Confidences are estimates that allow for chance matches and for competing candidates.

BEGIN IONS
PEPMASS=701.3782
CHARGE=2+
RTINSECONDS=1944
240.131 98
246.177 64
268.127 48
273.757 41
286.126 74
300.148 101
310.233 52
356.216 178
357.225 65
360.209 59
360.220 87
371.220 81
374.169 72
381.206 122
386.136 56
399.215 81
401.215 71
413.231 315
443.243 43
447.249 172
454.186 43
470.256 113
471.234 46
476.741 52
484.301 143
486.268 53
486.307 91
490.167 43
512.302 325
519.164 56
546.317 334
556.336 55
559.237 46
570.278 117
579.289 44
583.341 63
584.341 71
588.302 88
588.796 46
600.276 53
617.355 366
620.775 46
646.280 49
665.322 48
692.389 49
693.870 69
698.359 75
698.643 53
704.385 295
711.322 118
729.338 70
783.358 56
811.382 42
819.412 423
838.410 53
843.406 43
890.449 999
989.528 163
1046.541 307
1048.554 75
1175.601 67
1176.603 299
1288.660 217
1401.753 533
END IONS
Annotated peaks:
246.177 y2 +VK
360.220 y3 +N
447.249 y4 +S
546.317 y5 +V
617.355 y6 +A
704.385 y7 +S
819.412 y8 +D
890.449 y9 +A
989.528 y10 +V
1046.541 y11 +G
1175.601 y12 +E
588.302 y12^2
1288.660 y13 +I
356.216 b3 +IIE
413.231 b4 +G
512.302 b5 +V
583.341 b6 +A
698.359 b7 +D
579.289 y12-H2O^2
838.410 b9-H2O
Proposed peptides:
- IIEGVADSAVSNVK	99%
Molecular formula: C60H104N16O22
Error: -6.6 ppm
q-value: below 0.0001
Measured neutral mass: 1400.742 Da
Residues whose order the peaks leave open: V13-K14

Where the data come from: Enzyme: trypsin.